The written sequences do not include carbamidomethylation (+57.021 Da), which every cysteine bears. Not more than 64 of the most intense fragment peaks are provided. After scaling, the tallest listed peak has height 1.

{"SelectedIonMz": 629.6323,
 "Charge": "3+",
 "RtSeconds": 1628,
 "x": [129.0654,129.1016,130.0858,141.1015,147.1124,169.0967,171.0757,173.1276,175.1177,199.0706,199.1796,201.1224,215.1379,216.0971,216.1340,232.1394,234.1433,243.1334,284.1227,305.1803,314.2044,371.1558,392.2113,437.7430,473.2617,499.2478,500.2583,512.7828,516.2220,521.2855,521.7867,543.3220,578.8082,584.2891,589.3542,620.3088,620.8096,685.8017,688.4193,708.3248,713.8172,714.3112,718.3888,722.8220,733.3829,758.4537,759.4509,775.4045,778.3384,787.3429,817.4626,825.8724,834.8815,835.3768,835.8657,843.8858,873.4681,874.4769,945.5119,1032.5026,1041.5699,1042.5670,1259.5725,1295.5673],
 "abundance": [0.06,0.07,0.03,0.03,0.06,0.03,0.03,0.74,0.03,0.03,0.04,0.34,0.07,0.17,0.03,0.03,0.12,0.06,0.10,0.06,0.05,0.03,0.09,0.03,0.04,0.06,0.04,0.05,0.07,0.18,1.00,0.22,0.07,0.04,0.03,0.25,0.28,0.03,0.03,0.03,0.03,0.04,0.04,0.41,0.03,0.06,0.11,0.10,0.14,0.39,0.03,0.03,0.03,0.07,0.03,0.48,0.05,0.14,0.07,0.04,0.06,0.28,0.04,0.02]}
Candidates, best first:
- SLLEGQED[Dehydrated]HYNNLSASK (prob. 0.55)
- SLLEGQE[Dehydrated]DHYNNLSASK (prob. 0.30)
Protein's organism: Homo sapiens; Neutral mass: 1885.875 Da
Explained peaks, assuming the first: a2+ at 173.1276 | y15++ at 843.8858 | y13++ at 722.8220 | y14++ at 787.3429 | b2+ at 201.1224 | y14-H2O++ at 778.3384 | y2+ at 234.1433 | y4+ at 392.2113 | y15-NH3++ at 835.3768 | y1-H2O+ at 129.1016 | internal LE-CO at 215.1379 | internal LE at 243.1334 | y1+ at 147.1124 | y3+ at 305.1803 | b3+ at 314.2044 | y13-NH3++ at 714.3112 | y7+ at 733.3829 | y12-NH3++ at 685.8017 | y2-H2O+ at 216.1340 | y13-H2O++ at 713.8172 | y15-H2O++ at 834.8815 | y1-NH3+ at 130.0858

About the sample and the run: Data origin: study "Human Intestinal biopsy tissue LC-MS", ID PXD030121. This sample is of Homo sapiens origin. Conditions of this sample: material: colon biopsy tissue; clinical group: severe ulcerative colitis; treatment: none (no infliximab history). Enzyme: trypsin. The instrument was Orbitrap Exploris 480, and the fragmentation method was HCD.